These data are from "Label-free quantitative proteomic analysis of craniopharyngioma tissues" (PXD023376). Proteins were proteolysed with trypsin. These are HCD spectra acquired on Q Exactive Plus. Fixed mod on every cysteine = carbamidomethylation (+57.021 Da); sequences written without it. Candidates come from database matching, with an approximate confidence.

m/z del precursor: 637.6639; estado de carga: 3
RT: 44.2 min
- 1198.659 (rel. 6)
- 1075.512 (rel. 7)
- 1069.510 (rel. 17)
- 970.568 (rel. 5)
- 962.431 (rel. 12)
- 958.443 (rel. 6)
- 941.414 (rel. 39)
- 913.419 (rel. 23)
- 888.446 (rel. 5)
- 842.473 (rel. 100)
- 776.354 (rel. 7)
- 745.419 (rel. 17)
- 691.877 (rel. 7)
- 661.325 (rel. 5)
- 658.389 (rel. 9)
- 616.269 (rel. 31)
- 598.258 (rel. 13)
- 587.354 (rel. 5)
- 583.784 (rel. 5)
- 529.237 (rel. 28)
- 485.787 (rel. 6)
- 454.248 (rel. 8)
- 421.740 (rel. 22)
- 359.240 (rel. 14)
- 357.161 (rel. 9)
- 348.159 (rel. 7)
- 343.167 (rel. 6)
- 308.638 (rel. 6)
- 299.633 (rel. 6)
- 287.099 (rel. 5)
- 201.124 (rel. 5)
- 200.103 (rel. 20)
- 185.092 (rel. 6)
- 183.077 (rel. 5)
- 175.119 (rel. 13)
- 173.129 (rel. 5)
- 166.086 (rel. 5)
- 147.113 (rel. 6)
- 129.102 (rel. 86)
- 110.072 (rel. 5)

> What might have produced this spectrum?
REQDSPPMKPSALDAIR [99%]

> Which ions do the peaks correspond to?
y1 = 175.119, y3 = 359.240, y5 = 587.354, y6 = 658.389, y7 = 745.419, y8 = 842.473, y8^2 = 421.740, y9 = 970.568, y9^2 = 485.787, y11 = 1198.659, y13^2 = 691.877, b4 = 529.237, b5 = 616.269, b5^2 = 308.638, b6^2 = 357.161, b8 = 941.414, b9 = 1069.510, b10^2 = 583.784, b5-H2O = 598.258, b5-H2O^2 = 299.633, b6-H2O^2 = 348.159, a8 = 913.419, SP internal = 185.092, PPMK internal = 454.248

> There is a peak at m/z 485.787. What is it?
The ion observed at m/z 485.787 is y9^2. It represents the last 9 residues (KPSALDAIR), charge 2+.

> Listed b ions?
b4, b5, b6, b8, b9 and b10.